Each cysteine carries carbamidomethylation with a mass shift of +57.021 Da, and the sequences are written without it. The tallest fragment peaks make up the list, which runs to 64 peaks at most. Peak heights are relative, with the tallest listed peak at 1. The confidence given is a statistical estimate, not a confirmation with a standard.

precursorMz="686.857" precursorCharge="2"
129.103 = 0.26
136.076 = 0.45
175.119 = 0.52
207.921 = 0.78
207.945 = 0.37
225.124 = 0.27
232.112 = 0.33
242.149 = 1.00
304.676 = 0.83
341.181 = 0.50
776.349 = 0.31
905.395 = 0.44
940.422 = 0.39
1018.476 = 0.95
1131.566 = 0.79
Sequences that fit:
1) LQLLEDDKENR, 99%
Intensity explained: 52%
Bond coverage: 5 of 10
From protein: Poly [ADP-ribose] polymerase 1 (PARP1, P09874)
Location: 572-582
Fragment assignments: {"175.119": "y1", "225.124": "b2-NH3", "242.149": "b2", "776.349": "y6", "905.395": "y7", "1018.476": "y8", "1131.566": "y9"}

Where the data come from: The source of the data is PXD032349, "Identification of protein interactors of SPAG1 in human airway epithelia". The origin of the sample is Homo sapiens. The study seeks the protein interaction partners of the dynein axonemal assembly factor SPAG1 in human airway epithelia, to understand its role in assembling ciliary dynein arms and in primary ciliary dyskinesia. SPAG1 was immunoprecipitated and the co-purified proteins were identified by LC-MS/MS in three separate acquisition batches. enzyme=trypsin. MS2 spectra: HCD, acquired on Q Exactive HF.